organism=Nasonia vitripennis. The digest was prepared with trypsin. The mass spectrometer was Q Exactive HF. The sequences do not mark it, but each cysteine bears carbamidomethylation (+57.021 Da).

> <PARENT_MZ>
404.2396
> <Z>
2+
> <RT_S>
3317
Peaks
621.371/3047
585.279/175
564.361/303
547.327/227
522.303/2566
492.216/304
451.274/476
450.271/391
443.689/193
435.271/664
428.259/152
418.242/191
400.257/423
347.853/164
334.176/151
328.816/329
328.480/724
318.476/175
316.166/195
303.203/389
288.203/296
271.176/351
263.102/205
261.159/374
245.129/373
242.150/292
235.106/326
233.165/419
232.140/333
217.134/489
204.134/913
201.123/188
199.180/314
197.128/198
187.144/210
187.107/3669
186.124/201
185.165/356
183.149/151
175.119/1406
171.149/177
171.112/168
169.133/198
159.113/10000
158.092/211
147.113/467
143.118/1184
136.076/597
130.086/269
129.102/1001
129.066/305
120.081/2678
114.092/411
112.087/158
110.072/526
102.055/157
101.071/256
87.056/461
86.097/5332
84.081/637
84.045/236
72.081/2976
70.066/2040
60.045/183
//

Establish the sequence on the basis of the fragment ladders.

Precursor at m/z 404.2396 and 2+, hence neutral mass 806.465 Da.

y series (read from the C-terminus; start 19.018, water plus a proton):
y1 175.119: +156.101 = R
y2 288.203: +113.084 = L/I
y3 435.271: +147.068 = F
y4 522.303: +87.032 = S
y5 621.371: +99.068 = V
Last y ion to MH+: 186.10 = a gap, perhaps S + V

Reading, N- to C-terminus: <gap 186.10>VSFLR (unresolved stretches are given as masses). Read L as L or I.

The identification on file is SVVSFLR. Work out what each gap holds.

186.10 Da is SV, whose residues add up to 186.100.
Total: 806.465 Da calculated, 806.465 Da from the precursor.

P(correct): 99%
Peak annotations: 60.045 is a1, 72.081 is V immonium, 86.097 is L/I immonium, 112.087 is R-NH3 immonium, 120.081 is F immonium, 158.092 is y1-NH3, 159.113 is a2, 175.119 is y1, 187.107 is b2, 233.165 is internal FL-CO, 235.106 is internal SF, 261.159 is internal FL, 271.176 is y2-NH3, 288.203 is y2, 316.166 is internal VSF-H2O, 334.176 is internal VSF, 418.242 is y3-NH3, 435.271 is y3, 522.303 is y4, 621.371 is y5